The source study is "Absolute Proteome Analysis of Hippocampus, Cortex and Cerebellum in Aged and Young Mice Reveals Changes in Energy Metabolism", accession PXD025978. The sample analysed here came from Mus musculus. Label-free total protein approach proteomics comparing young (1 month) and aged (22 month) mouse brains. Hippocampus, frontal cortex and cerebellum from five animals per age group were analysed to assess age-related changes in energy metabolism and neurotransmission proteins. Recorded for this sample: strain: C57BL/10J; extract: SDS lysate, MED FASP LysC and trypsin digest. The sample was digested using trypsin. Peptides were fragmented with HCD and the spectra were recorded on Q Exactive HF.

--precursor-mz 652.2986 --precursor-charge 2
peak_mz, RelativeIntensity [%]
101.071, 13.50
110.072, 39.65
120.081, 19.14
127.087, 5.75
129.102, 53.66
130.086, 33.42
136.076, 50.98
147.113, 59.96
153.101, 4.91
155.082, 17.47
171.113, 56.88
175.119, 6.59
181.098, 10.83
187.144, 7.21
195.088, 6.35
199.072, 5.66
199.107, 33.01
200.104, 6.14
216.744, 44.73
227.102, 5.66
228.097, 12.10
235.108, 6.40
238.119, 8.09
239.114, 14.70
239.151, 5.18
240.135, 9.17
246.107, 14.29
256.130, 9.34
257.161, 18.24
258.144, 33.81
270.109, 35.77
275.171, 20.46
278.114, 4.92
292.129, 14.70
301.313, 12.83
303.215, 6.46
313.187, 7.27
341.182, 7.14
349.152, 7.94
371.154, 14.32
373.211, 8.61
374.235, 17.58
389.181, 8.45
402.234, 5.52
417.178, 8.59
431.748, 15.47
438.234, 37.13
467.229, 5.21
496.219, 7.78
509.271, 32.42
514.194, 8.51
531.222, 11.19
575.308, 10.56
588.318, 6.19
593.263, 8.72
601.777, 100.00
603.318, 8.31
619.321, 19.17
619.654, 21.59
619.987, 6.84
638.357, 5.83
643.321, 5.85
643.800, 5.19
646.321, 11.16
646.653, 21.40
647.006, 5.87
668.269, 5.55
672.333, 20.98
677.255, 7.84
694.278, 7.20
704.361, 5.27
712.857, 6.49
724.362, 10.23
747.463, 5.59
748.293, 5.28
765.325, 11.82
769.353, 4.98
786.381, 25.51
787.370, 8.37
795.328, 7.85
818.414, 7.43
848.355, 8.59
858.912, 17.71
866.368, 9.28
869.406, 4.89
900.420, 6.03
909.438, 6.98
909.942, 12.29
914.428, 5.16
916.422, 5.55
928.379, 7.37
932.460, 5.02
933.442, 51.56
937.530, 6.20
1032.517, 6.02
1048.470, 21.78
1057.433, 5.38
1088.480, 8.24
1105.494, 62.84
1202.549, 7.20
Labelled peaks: 147.11 -> y(1)+ +K | 275.17 -> y(2)+ +Q | 438.23 -> y(3)+ +Y | 509.27 -> y(4)+ +A | 672.33 -> y(5)+ +Y | 786.38 -> y(6)+ +N | 933.44 -> y(7)+ +F | 467.23 -> y(7)++ | 1048.47 -> y(8)+ +D | 1105.49 -> y(9)+ +G | 1202.55 -> y(10)+ +P | 601.78 -> y(10)++ | 199.11 -> b(2)+ +TP | 256.13 -> b(3)+ +G | 371.15 -> b(4)+ +D | 795.33 -> b(7)+ +FNY | 866.37 -> b(8)+ +A | 129.10 -> y(1)-H2O+ | 130.09 -> y(1)-NH3+ | 257.16 -> y(2)-H2O+ | 258.14 -> y(2)-NH3+ | 769.35 -> y(6)-NH3+ | 916.42 -> y(7)-NH3+ | 1088.48 -> y(9)-NH3+ | 593.26 -> y(10)-NH3++ | 181.10 -> b(2)-H2O+ | 238.12 -> b(3)-H2O+ | 848.36 -> b(8)-H2O+ | 171.11 -> a(2)+ | 127.09 -> int. PG-CO | 155.08 -> int. PG | 235.11 -> int. YA | 270.11 -> int. PGD | 278.11 -> int. NY | 292.13 -> int. YQ | 349.15 -> int. NYA | 417.18 -> int. PGDF | 496.22 -> int. FNYA | 531.22 -> int. PGDFN | 694.28 -> int. PGDFNY | 101.07 -> immonium Q | 120.08 -> immonium F | 136.08 -> immonium Y
Ranking:
1) TPGDFNYAYQK	0.99
Molecular formula: C60H82N14O19 | Cleavages seen: 10 of 10 | From protein: Microtubule-associated protein 1B (Map1b, P14873) | Residues: 1860-1870 | Protein's organism: Mus musculus | Observed mass: 1302.583 Da | Order taken from the database: none